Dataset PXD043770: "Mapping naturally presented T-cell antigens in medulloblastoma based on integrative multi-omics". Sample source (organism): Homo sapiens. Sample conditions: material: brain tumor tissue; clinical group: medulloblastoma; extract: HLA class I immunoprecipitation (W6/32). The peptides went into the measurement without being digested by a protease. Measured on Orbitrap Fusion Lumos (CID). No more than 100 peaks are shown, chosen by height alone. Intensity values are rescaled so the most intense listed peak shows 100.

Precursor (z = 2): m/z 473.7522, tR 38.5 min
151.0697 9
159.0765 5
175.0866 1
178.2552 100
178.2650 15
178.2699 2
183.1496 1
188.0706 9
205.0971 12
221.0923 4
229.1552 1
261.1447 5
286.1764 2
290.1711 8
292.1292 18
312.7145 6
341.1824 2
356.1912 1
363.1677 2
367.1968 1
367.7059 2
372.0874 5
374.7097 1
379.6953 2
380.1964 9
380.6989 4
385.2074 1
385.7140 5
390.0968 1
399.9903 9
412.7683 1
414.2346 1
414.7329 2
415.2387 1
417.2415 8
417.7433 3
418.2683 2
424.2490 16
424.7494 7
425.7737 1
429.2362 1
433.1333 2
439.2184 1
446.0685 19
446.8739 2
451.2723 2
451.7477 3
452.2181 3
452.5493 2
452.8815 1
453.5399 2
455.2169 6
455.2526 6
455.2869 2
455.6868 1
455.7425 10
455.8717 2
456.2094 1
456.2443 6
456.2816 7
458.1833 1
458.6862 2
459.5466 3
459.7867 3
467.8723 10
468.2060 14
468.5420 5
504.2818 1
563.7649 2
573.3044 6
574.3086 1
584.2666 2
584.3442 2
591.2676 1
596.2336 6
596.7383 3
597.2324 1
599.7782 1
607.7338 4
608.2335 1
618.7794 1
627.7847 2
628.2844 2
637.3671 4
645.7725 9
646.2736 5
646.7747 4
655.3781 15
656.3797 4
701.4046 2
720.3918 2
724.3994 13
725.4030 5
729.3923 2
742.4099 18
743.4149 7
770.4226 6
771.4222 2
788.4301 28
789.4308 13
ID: SASKPLASW (near certain)
Modifications: none
Chemical formula: C43H67N11O13
Theoretical neutral mass: 945.4920 Da
Intensity explained: 29%
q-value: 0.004
Protein match: Peroxisomal acyl-coenzyme A oxidase 3 (ACOX3, O15254)
Protein's organism: Homo sapiens
Precursor neutral mass: 945.490 Da
Order not shown by the fragments: S1-A2, P5-L6
Peak identities: 159.0765 [b2] | 205.0971 [y1] | 292.1292 [y2] | 356.1912 [b4-H2O] | 363.1677 [y3] | 385.7140 [y7-H2O++] | 573.3044 [y5] | 574.3086 [y5 13C] | 584.3442 [b6] | 637.3671 [b7-H2O] | 655.3781 [b7] | 656.3797 [b7 13C] | 701.4046 [y6] | 724.3994 [b8-H2O] | 725.4030 [b8-H2O 13C] | 742.4099 [b8] | 743.4149 [b8 13C] | 770.4226 [y7-H2O] | 771.4222 [y7-H2O 13C] | 788.4301 [y7] | 789.4308 [y7 13C]